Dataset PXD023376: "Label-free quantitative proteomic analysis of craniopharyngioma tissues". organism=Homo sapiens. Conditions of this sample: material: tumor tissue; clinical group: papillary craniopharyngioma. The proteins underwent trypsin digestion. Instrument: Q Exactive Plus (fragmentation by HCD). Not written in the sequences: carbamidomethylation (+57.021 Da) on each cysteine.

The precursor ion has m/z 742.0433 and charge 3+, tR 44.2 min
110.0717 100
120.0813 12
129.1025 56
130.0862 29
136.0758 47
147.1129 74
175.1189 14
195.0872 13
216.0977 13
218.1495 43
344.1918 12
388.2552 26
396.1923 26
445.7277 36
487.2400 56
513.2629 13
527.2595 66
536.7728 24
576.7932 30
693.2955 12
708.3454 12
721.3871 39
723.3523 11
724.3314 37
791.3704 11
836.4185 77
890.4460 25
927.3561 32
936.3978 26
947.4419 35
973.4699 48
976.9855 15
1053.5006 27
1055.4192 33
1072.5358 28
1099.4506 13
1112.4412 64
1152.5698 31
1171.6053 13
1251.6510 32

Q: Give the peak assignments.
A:
110.0717  imm H
120.0813  imm F
129.1025  y1-H2O
130.0862  y1-NH3
136.0758  imm Y
147.1129  y1
195.0872  int(HG)
218.1495  y2
388.2552  y4
396.1923  b8^2+
445.7277  b9^2+
487.2400  y9^2+
527.2595  b10^2+
536.7728  y10^2+
576.7932  b11^2+
721.3871  y7
791.3704  b8
836.4185  y8
890.4460  b9
947.4419  b18^2+
973.4699  y9
976.9855  y18^2+
1053.5006  b10
1072.5358  y10
1152.5698  b11
1171.6053  y11
1251.6510  b12

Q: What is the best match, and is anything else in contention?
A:
#1 TGISHGHTVYVVHDGFEGLAK	99%

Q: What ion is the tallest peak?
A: Assignment for m/z 110.0717: imm H, i.e. the immonium ion of histidine.

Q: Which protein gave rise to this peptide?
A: ATP-dependent 6-phosphofructokinase, liver type (PFKL, P17858), residues 424 to 444.

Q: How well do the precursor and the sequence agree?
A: The expected m/z is 742.0430, making the error +0.4 ppm.

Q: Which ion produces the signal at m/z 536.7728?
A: The ion at m/z 536.7728 is y10^2+, corresponding to the last 10 residues (VHDGFEGLAK), charge 2+.